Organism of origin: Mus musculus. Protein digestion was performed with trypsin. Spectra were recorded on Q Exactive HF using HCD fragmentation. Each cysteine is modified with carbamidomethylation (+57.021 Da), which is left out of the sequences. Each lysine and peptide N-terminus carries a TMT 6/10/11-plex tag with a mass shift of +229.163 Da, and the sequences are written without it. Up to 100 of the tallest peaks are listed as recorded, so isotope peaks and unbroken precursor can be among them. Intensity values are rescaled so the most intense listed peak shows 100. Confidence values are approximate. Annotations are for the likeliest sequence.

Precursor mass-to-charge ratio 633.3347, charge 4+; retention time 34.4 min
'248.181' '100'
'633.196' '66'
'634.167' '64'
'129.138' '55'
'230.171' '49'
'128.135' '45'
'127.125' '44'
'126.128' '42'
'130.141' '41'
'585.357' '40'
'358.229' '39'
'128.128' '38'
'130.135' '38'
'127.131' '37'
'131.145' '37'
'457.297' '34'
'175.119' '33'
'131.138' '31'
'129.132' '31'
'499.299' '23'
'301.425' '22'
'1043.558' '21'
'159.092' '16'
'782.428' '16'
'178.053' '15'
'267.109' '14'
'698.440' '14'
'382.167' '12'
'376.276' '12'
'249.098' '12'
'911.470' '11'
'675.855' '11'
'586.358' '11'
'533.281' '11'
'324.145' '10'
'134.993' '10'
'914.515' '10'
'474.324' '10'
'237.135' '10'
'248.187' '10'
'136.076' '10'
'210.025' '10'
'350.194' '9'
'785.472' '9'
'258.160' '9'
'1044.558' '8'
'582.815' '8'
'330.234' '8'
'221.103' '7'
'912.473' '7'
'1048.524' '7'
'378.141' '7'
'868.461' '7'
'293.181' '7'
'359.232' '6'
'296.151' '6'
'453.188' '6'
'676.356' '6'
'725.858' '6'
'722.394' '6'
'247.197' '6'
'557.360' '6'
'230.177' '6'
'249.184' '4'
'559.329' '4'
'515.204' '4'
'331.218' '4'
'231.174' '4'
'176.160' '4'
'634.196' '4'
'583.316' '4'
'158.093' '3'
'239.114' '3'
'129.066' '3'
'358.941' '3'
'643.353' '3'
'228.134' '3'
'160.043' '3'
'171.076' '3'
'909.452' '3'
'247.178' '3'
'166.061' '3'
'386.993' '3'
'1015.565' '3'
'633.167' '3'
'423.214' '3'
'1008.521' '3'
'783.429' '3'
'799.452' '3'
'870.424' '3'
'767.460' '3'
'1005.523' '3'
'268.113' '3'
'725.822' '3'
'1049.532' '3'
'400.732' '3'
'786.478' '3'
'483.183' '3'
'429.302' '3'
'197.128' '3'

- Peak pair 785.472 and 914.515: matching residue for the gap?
  The peaks are 129.043 apart, matching glutamate (E) with residue mass 129.043.

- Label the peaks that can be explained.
  reporter (126.128), reporter (127.125), reporter (127.131), reporter (128.128), reporter (128.135), reporter (129.132), reporter (129.138), reporter (130.135), reporter (130.141), reporter (131.138), reporter (131.145), y1-NH3 (158.093), Imm-W (159.092), y1 (175.119), intact tag (230.171), intact tag M+1 (231.174), a1 (330.234), b1 (358.229), b1 M+1 (359.232), int. HWV (423.214), a2 (429.302), int. EHW (453.188), b2 (457.297), int. SEEH (483.183), y4 (499.299), y9^2 (533.281), a3 (557.360), y10^2 (582.815), y10^2 M+1 (583.316), b3 (585.357), b3 M+1 (586.358), y11^2 (675.855), y11^2 M+1 (676.356), b4 (698.440), b5-H2O (767.460), y7-NH3 (782.428), y7-NH3 M+1 (783.429), b5 (785.472), b5 M+1 (786.478), y7 (799.452), y8-NH3 (911.470), y8-NH3 M+1 (912.473), b6 (914.515), a7 (1015.565), b7 (1043.558), b7 M+1 (1044.558), y9-NH3 (1048.524), y9-NH3 M+1 (1049.532)

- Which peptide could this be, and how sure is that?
  QVQLSEEHWVHESGRPVQR (prob. 99%)

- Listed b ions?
  b1, b2, b3, b4, b5, b6 and b7.

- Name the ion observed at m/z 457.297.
  m/z 457.297 corresponds to b2, i.e. the first 2 residues (QV), charge 1+.

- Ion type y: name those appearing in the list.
  y1, y4, y7, y9, y10 and y11.

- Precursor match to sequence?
  The m/z calculates to 633.3333, so the error is +2.3 ppm.